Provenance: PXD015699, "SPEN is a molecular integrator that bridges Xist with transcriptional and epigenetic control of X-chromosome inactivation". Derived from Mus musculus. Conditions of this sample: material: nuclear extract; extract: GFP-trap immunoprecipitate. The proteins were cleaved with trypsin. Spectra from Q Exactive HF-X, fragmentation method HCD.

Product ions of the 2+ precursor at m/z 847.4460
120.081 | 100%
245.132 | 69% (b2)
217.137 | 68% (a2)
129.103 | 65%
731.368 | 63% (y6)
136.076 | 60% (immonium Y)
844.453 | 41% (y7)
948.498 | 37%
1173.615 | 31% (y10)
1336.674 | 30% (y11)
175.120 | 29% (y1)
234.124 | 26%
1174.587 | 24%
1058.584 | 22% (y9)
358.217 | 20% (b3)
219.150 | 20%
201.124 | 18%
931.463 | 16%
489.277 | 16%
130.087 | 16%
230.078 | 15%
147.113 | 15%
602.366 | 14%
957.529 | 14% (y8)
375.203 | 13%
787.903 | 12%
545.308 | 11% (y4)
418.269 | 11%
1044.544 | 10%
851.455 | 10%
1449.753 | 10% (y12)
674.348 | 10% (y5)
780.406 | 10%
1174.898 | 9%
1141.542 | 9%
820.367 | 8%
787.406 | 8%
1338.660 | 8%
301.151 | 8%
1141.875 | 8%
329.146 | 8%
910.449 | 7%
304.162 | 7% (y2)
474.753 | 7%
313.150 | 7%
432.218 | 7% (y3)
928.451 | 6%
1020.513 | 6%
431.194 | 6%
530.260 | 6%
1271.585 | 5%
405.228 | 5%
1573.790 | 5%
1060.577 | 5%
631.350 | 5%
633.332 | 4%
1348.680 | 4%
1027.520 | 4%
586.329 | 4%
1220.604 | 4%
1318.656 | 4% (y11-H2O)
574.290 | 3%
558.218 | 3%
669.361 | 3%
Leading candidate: MLLYDTLLGELQER
Estimated confidence: firm
Other possibilities: n/a
PTMs: none
Formula: C75H124N18O24S
Mass error: +1.1 ppm
Matched intensity: 45%
Observed mass: 1692.877 Da
Residues whose order the peaks leave open: M1-L2